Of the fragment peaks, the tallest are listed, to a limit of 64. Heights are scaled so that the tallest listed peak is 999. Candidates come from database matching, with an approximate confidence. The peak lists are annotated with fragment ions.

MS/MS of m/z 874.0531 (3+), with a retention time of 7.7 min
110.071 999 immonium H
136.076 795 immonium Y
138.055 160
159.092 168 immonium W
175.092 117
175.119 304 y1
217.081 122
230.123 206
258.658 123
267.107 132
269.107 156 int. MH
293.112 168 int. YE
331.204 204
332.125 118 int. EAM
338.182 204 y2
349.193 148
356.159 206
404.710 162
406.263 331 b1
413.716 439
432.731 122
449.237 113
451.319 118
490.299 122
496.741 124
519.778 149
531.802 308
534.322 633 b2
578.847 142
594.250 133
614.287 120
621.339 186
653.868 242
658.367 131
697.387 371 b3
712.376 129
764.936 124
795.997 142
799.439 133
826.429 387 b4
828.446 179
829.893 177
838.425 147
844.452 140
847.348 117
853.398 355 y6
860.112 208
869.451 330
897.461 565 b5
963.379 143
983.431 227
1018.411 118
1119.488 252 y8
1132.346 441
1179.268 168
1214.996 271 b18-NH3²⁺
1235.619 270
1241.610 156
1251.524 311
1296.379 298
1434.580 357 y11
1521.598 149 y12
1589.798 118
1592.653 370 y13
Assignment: [TMTpro]-TQYEAMASSN[Ammonia-loss]MHEAEEWYR (70%)

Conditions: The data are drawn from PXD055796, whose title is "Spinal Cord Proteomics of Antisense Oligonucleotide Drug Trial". The sample analysed here came from Homo sapiens. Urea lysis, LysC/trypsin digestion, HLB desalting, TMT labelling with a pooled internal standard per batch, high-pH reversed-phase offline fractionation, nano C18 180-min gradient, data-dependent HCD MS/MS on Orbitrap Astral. Conditions of this sample: run type: fraction series; material: spinal cord tissue; extract: high-pH reversed-phase peptide fraction; fraction: 62. The peptides come from proteins digested with trypsin. Acquisition: HCD on Orbitrap Astral.